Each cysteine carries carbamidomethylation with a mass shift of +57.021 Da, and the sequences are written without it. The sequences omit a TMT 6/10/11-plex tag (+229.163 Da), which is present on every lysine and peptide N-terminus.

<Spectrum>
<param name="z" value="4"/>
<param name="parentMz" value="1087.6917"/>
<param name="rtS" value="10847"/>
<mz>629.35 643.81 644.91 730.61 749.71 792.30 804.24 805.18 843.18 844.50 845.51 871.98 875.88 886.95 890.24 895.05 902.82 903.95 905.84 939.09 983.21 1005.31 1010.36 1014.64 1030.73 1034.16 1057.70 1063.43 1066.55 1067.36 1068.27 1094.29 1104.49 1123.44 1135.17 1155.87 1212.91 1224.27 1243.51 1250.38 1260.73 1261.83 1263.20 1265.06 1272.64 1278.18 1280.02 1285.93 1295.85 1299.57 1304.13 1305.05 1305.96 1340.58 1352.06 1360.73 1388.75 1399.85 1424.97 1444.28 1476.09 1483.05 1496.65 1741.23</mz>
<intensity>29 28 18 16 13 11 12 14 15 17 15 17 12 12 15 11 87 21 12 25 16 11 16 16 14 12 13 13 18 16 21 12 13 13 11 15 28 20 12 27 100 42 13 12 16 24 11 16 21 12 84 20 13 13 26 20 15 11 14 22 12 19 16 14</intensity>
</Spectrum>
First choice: none found

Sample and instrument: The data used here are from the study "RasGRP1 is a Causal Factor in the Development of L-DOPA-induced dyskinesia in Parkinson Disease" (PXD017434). Sample species: Mus musculus. Recorded for this sample: material: striatum; treatment: L-DOPA; extract: phosphopeptide enrichment (Fe-NTA). The proteins underwent trypsin digestion. Tandem mass spectra were obtained on Orbitrap Fusion by means of CID fragmentation. Fragment tolerance: 0.5 m/z.